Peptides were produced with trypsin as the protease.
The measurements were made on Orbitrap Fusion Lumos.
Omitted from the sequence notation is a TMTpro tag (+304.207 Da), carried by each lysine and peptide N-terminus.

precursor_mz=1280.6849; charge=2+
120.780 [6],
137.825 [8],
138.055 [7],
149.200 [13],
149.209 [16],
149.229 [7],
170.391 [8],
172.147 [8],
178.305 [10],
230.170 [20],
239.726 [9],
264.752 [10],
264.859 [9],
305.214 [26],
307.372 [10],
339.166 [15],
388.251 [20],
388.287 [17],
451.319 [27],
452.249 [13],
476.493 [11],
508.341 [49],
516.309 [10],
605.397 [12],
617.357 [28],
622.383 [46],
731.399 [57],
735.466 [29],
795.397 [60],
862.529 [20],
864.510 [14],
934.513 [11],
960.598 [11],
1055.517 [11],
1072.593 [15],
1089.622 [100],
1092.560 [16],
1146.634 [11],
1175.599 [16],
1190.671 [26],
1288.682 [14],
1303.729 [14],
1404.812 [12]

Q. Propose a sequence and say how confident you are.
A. M(+15.99)AGTNPYTTITPQEINGK 0.99

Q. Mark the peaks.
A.
y1 451.32
y2 508.34
y3 622.38
y4 735.47
y5 864.51
y7 1089.62
y8 1190.67
y10 1404.81
b1 452.25
b5 795.40
b7 1055.52
y7-NH3 1072.59
b3-CH4SO 516.31
b4-CH4SO 617.36
b5-CH4SO 731.40
b8-CH4SO 1092.56
cleaved tag 305.21

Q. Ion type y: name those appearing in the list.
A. y1, y2, y3, y4, y5, y7, y8 and y10.

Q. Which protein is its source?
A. Alpha-actinin-1 (Actn1, Q7TPR4), residues 586 to 603.